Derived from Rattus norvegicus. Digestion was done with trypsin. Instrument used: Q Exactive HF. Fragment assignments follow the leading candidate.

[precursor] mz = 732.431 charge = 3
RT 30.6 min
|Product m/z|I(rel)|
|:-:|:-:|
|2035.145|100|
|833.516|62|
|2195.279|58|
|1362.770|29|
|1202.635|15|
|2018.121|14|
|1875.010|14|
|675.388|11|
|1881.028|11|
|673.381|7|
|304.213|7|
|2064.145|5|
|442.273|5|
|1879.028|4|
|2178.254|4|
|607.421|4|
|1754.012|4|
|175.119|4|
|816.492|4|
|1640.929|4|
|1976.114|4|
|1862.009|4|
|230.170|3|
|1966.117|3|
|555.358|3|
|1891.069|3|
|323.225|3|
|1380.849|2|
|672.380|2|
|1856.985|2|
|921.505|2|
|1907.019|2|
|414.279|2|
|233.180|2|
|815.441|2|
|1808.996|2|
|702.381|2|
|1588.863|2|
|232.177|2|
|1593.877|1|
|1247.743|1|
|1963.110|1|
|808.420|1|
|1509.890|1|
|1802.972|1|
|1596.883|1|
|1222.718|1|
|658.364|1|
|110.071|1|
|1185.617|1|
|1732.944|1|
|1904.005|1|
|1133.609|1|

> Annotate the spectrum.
[(110.071, "immonium H"), (175.119, "y1"), (304.213, "y2^2+"), (414.279, "a1"), (442.273, "b1"), (555.358, "b2"), (607.421, "y2"), (673.381, "b6-NH3^2+"), (808.420, "MEK[+304.2071]D internal"), (815.441, "b4"), (816.492, "y4-NH3"), (833.516, "y4"), (1247.743, "b5"), (1362.770, "b6"), (1380.849, "y6"), (1509.890, "y7"), (1588.863, "b8"), (1640.929, "y8"), (1754.012, "y9"), (2195.279, "p")]

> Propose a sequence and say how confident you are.
#1 [+304.2071]-HLMEK[+304.2071]DPEK[+304.2071]R 99%

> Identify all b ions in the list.
b1, b2, b4, b5, b6 and b8.